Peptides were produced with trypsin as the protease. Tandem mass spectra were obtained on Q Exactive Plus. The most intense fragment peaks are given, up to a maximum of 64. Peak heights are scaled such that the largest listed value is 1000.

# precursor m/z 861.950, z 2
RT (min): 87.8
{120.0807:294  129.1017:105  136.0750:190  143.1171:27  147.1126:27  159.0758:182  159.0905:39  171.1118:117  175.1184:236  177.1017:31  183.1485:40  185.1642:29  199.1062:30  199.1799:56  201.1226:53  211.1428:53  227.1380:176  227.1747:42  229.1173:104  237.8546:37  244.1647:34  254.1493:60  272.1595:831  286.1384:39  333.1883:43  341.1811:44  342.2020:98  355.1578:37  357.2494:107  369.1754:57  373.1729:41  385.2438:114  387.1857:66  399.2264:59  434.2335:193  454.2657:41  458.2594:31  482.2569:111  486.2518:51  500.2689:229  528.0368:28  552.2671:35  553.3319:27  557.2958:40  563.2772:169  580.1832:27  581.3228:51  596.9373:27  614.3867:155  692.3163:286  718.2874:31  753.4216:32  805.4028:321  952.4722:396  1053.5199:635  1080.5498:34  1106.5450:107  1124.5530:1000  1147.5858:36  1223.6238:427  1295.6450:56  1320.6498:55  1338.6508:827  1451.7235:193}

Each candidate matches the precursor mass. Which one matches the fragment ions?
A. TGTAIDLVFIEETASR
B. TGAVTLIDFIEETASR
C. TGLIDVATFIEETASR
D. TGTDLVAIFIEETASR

C, i.e. TGLIDVATFIEETASR. Ion types: b and y; matched: 8 for A, 8 for B, 16 for C and 8 for D.

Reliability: 99%
Labelled peaks: 175.1184 -> y1, 333.1883 -> y3, 434.2335 -> y4, 563.2772 -> y5, 692.3163 -> y6, 805.4028 -> y7, 952.4722 -> y8, 1053.5199 -> y9, 1124.5530 -> y10, 1223.6238 -> y11, 1338.6508 -> y12, 1451.7235 -> y13, 159.0758 -> b2, 272.1595 -> b3, 385.2438 -> b4, 500.2689 -> b5, 1106.5450 -> y10-H2O, 1320.6498 -> y12-H2O, 254.1493 -> b3-H2O, 482.2569 -> b5-H2O, 581.3228 -> b6-H2O, 244.1647 -> a3, 357.2494 -> a4, 143.1171 -> int GL-CO, 171.1118 -> int GL, 199.1799 -> int LI-CO, 201.1226 -> int ID-CO, 227.1747 -> int LI, 229.1173 -> int ID, 286.1384 -> int DVA, 342.2020 -> int LID, 387.1857 -> int DVAT, 120.0807 -> imm F